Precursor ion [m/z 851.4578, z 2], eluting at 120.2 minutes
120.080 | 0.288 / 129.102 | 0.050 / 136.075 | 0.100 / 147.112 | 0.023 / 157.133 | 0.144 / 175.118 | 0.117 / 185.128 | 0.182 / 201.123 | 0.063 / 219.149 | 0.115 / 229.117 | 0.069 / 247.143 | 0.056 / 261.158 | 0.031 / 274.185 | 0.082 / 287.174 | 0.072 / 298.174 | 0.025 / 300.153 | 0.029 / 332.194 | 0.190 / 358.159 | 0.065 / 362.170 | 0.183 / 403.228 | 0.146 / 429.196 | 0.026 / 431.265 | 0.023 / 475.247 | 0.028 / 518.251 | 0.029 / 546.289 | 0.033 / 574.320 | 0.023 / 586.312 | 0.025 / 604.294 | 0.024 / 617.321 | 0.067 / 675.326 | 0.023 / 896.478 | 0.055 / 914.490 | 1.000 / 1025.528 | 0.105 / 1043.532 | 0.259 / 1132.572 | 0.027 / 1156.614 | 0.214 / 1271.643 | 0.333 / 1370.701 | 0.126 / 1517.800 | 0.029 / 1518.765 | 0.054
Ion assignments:
175.118 → y(1)+ +R
274.185 → y(2)+ +V
403.228 → y(3)+ +E
518.251 → y(4)+ +D
617.321 → y(5)+ +V
914.490 → y(8)+ +PTV
1043.532 → y(9)+ +E
1156.614 → y(10)+ +L
1271.643 → y(11)+ +D
1370.701 → y(12)+ +V
185.128 → b(2)+ +AI
332.194 → b(3)+ +F
431.265 → b(4)+ +V
546.289 → b(5)+ +D
896.478 → y(8)-H2O+
1025.528 → y(9)-H2O+
157.133 → a(2)+
201.123 → int TV
219.149 → int FV-CO
229.117 → int DL
247.143 → int FV
261.158 → int IF
298.174 → int PTV
358.159 → int DLE
362.170 → int FVD
120.080 → imm(F)
First choice: AIFVDLEPTVVDEVR
Estimated confidence: very strong
Calculated monoisotopic mass: 1700.8985 Da | Precursor error: +1.5 ppm | Matched intensity: 88% | Backbone bonds with an ion: 11 of 14 | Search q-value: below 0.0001 | Protein match: Tubulin alpha chain (MEDL_28900, A0A8S3S222) | Residues: 50-64 | Neutral mass: 1700.901 Da

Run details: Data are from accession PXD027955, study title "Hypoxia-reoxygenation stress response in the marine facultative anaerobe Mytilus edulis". Sampled organism(s): Mytilus edulis. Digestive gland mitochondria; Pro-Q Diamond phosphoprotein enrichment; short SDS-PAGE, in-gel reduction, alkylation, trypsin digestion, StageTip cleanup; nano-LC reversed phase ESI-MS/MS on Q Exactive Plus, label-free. Recorded for this sample: material: digestive gland mitochondria; extract: phosphoprotein enrichment; treatment: normoxic control. enzyme=trypsin.